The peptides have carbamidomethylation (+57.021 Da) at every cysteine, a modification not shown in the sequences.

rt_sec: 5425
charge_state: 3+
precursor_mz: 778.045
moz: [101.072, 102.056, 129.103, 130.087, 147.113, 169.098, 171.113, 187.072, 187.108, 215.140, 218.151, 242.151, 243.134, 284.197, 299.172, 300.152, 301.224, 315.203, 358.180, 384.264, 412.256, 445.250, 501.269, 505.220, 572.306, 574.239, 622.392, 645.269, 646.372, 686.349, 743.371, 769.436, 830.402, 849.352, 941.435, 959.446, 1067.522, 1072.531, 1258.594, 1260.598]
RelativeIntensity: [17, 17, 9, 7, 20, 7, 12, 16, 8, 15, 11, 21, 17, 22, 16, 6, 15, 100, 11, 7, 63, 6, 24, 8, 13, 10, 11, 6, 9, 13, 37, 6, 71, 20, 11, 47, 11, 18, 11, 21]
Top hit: LGIQPIM[Oxidation]M[Oxidation]SAGELESGNAGEPAK
Confidence: 99%
Alternatives: nothing close
PTMs: oxidation on M7 and oxidation on M8
Molecular formula: C97H162N26O36S2
Calculated mass: 2331.1086 Da
Explained intensity: 88%
Bonds covered: 16 of 22
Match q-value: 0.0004
Observed mass: 2331.113 Da
Residues whose order the peaks leave open: L1-G2, P5-I6, M8-A10, G11-E12, G19-E20
Interpreted peaks:
y1: 147.113
y2: 218.151
y3: 315.203
y5: 501.269
y6: 572.306
y7: 686.349
y8: 743.371
y9: 830.402
y10: 959.446
y11: 1072.531
y13: 1258.594
b2: 171.113
b3: 284.197
b4: 412.256
b6: 622.392
b7: 769.436
b12: 1260.598
y1-18: 129.103
y1-17: 130.087
y10-18: 941.435
a4: 384.264
internal PA: 169.098
internal GE: 187.072
internal EL-28: 215.140
internal IQ: 242.151
internal EL: 243.134
internal GIQ: 299.172
internal PIM[Oxidation]: 358.180
internal PIM[Oxidation]M[Oxidation]: 505.220
Imm-Q: 101.072
Imm-E: 102.056

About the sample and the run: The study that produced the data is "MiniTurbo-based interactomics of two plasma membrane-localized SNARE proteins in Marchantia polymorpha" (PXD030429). The sample is from Marchantia polymorpha. Digestion: trypsin. Instrument: Q Exactive (fragmentation by HCD).